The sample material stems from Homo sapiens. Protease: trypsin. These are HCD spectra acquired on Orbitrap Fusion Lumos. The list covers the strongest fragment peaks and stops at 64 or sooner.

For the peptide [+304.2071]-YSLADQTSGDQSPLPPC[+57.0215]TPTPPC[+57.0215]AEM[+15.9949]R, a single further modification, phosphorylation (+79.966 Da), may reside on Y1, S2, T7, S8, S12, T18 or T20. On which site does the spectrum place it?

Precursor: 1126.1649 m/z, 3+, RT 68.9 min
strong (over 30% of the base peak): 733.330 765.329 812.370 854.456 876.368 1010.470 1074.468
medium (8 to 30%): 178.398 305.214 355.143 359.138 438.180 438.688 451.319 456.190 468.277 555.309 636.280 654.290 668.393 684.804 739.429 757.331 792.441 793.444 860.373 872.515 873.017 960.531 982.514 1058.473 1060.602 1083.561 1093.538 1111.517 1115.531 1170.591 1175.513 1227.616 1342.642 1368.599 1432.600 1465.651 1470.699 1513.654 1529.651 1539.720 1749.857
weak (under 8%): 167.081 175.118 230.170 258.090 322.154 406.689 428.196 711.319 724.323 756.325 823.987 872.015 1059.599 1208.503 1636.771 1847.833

S12 bears the modification, and the peptide is [+304.2071]-YSLADQTSGDQS[+79.9663]PLPPC[+57.0215]TPTPPC[+57.0215]AEM[+15.9949]R. Placement on S12 fits b8 at 1170.591, b10 at 1342.642 and b11 at 1470.699; placement on S8 does not. Agreement with b7 at 1083.561, b10 at 1342.642 and b11 at 1470.699 is found for S12 but not for T7. The signal assigned to y13++ at 765.329, y10 at 1175.513 and y13 at 1529.651 is compatible with S12 and not with T18.

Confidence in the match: secure, 99%
Explained peaks: 765.329 (y13++), 733.330 (y13-CH4SO++), 876.368 (y7), 1010.470 (y9-CH4SO), 812.370 (y7-CH4SO), 1074.468 (y9), 854.456 (b5), 982.514 (b6), 1465.651 (y13-CH4SO), 1342.642 (b10), 739.429 (b4), 1539.720 (b12-H3PO4), 654.290 (int. PPC[+57.0215]TPT), 1083.561 (b7), 1529.651 (y13), 1749.857 (b14-H3PO4), 438.688 (y7++), 1470.699 (b11), 668.393 (b3), 456.190 (int. PPC[+57.0215]T), 355.143 (int. PPC[+57.0215]), 1368.599 (y12-CH4SO), 1111.517 (y10-CH4SO), 468.277 (b1), 1170.591 (b8), 1175.513 (y10), 1227.616 (b9), 1432.600 (y12), 305.214 (tag ion), 555.309 (b2), 359.138 (int. PC[+57.0215]T), 258.090 (int. PC[+57.0215]), 322.154 (y2), 175.118 (y1), 756.325 (y13-H2O++), 406.689 (y7-CH4SO++), 1847.833 (b14), 1636.771 (b13-H3PO4)